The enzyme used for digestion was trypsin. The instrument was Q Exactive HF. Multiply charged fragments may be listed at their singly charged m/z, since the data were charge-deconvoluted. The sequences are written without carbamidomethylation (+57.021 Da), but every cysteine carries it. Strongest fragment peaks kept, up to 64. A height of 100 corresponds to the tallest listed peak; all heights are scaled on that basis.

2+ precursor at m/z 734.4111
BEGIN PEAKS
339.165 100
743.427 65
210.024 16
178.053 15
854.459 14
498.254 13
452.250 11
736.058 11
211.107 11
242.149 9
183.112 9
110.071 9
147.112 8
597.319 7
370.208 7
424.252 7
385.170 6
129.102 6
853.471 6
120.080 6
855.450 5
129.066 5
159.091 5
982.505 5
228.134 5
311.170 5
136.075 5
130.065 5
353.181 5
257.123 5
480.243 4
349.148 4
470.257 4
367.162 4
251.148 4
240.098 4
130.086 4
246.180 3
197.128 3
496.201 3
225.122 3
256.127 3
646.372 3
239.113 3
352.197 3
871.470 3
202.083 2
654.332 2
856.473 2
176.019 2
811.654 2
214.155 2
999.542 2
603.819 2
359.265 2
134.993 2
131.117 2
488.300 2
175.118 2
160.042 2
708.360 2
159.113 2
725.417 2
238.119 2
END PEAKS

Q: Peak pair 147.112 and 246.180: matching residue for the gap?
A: The difference is 99.068, which corresponds to valine (V), residue mass 99.068.

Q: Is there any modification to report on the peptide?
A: Nope.

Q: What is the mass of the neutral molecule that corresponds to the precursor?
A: 1466.808 Da = 2 × (m/z − 1.00728).

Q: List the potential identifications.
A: QVQLQQPGTELVK (0.99)

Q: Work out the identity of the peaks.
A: [(129.102, "y_1-H2O"), (130.086, "y_1-NH3"), (147.112, "y_1"), (211.107, "b_2-NH3"), (214.155, "internal QL-CO"), (228.134, "b_2"), (238.119, "internal PGT-H2O"), (242.149, "internal QL"), (246.180, "y_2"), (256.127, "internal PGT"), (257.123, "internal QQ"), (339.165, "b_3-NH3"), (359.265, "y_3"), (370.208, "internal QLQ"), (385.170, "internal PGTE"), (452.250, "b_4-NH3"), (498.254, "internal PGTEL"), (597.319, "internal PGTELV"), (646.372, "y_6"), (708.360, "b_6-NH3"), (743.427, "y_7"), (853.471, "y_8-H2O"), (854.459, "y_8-NH3"), (999.542, "y_9")]

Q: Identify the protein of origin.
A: Ig heavy chain V region 23 (P01748), residues 20 to 32 (not unique: other genes encoding it, 2).